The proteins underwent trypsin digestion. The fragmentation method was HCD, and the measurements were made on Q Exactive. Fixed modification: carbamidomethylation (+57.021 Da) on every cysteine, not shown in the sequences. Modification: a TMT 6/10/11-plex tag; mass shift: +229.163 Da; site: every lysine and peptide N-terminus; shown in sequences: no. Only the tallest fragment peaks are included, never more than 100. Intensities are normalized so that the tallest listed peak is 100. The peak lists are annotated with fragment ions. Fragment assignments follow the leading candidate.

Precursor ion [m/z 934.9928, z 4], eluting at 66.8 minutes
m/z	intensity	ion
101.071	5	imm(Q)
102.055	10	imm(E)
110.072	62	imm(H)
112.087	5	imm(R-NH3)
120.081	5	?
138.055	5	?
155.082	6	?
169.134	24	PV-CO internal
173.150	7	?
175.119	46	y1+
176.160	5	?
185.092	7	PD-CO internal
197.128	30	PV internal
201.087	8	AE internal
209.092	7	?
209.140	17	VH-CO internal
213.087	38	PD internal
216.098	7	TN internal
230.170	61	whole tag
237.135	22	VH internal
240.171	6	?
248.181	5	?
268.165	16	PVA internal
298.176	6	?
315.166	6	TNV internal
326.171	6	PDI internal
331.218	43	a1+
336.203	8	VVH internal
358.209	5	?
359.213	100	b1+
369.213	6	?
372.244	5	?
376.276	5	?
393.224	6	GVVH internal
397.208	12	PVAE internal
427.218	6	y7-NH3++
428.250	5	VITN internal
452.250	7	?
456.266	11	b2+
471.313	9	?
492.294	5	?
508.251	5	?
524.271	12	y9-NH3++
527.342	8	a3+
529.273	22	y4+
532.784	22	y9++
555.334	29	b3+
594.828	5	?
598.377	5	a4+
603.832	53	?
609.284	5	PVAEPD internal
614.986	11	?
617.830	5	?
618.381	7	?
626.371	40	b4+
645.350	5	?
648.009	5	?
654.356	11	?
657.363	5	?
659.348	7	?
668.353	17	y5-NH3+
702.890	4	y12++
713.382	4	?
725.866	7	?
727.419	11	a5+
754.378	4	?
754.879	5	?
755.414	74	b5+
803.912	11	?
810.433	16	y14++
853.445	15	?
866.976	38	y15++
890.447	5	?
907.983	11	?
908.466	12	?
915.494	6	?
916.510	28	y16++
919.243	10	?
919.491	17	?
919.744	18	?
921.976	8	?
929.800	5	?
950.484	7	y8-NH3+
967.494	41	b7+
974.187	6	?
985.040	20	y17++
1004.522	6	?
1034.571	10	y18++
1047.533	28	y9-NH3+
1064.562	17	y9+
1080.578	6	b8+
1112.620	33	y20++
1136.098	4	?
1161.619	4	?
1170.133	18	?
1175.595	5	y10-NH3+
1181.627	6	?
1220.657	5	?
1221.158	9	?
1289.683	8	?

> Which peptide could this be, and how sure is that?
- EPVAEPDIM[Oxidation]ATNGVVHVITNVLQPPANRPQER - 0.99